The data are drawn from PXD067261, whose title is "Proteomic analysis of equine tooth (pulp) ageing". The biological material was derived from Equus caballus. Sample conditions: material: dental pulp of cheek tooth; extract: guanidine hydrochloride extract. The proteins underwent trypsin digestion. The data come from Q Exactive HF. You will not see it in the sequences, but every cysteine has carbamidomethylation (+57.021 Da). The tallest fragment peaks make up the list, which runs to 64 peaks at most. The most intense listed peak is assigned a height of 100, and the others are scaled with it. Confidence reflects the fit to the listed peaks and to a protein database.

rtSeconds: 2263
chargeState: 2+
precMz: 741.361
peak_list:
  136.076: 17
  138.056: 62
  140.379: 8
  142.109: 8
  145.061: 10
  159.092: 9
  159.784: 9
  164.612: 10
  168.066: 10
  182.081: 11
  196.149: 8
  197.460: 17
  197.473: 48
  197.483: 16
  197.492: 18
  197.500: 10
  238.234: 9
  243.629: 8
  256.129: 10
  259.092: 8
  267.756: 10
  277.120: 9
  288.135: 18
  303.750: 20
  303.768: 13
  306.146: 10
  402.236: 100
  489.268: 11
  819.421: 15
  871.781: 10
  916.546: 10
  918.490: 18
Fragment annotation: 402.236 is y4; 918.490 is y10; 288.135 is b3-H2O; 819.421 is y9; 489.268 is y5; 256.129 is int(PGT); 306.146 is b3
Candidate: GTFEEVSGSVSPGTK [probable]
Theoretical neutral mass: 1480.7046 Da
Matched intensity: 33%
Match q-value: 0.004
Observed mass: 1480.707 Da